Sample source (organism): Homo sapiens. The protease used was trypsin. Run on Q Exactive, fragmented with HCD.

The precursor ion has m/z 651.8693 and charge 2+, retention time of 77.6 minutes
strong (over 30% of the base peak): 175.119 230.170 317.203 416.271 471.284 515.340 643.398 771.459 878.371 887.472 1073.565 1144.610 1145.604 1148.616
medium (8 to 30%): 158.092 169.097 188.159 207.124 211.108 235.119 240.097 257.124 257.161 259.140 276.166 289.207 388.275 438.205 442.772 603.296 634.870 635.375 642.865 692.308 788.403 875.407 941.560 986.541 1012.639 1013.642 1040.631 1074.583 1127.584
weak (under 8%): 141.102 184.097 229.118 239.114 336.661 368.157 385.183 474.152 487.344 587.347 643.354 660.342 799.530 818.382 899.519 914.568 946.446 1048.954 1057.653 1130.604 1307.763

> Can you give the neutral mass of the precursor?
In daltons, 1301.724, from (m/z − 1.00728) × 2.

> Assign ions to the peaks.
y1	175.119
y2	276.166
y5	660.342
y6	788.403
y7	887.472
y8	986.541
b1	317.203
b2	416.271
b3	515.340
b4	643.398
b5	771.459
b6	899.519
y1-NH3	158.092
y2-NH3	259.140
a1	289.207
a2	388.275
a3	487.344
precursor-H2O^2	642.865
precursor-NH3^2	643.354
internal QQQ	385.183
intact tag	230.170

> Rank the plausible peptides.
[+229.1629]-SVVQQQQTR
Estimated confidence: 99%

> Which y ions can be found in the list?
y1, y2, y5, y6, y7 and y8.